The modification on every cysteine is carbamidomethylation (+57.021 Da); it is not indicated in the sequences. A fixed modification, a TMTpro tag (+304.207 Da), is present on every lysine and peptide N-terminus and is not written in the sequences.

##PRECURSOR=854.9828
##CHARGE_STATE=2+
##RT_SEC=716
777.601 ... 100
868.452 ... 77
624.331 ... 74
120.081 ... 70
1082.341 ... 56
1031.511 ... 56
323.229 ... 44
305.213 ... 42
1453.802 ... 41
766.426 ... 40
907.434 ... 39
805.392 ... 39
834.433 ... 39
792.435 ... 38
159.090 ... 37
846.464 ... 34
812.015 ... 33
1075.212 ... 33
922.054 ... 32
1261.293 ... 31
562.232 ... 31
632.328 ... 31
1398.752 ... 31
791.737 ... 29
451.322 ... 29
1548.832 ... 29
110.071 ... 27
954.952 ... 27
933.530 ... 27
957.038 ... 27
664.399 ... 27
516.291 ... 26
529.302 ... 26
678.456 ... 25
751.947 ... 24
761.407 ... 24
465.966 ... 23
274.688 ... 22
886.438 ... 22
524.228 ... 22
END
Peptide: GFDLMYIGGK
Confidence: probable, 90%
Precursor error: -0.3 ppm
Intensity explained: 27%
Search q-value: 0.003
Protein match: Nephronectin (NPNT, Q6UXI9)
Position in protein: 200-209
Species: Homo sapiens
Observed mass: 1707.951 Da
Peak assignments:
451.322	y1 +K
678.456	y4 +IGG
624.331	b3 +GFD
868.452	b5 +LM
1031.511	b6 +Y
846.464	prec-NH3^2+
120.081	imm(F)
305.213	intact tag

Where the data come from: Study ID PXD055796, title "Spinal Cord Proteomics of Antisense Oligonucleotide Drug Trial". In terms of species, the sample is from Homo sapiens. The sample: run type: fraction series; material: spinal cord tissue; extract: high-pH reversed-phase peptide fraction; fraction: 23. The proteins had been digested by trypsin. These are HCD spectra acquired on Orbitrap Astral.